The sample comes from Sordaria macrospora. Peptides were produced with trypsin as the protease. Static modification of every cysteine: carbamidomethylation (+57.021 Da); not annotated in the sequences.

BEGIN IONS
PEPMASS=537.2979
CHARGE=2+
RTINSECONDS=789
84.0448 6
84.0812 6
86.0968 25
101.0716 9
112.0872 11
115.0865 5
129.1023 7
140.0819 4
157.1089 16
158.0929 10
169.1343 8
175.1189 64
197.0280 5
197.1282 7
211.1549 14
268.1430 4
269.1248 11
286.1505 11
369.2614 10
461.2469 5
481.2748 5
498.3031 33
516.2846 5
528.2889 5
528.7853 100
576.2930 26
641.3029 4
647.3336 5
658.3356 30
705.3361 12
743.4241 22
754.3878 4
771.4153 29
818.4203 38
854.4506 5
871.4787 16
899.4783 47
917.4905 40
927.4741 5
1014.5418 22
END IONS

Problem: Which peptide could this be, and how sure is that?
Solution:
1) RVLECLQR [99%]

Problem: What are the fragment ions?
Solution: E-H2O immonium (84.0448) | L/I immonium (86.0968) | Q immonium (101.0716) | R-NH3 immonium (112.0872) | y1-H2O+ (157.1089) | y1-NH3+ (158.0929) | y1+ (175.1189) | y2-NH3+ (286.1505) | b3+ (369.2614) | b4-NH3+ (481.2748) | b4+ (498.3031) | parent-H2O++ (528.2889) | parent-NH3++ (528.7853) | y4+ (576.2930) | b5-NH3+ (641.3029) | b5+ (658.3356) | y5+ (705.3361) | a6+ (743.4241) | b6-NH3+ (754.3878) | b6+ (771.4153) | y6+ (818.4203) | a7+ (871.4787) | b7+ (899.4783) | y7+ (917.4905)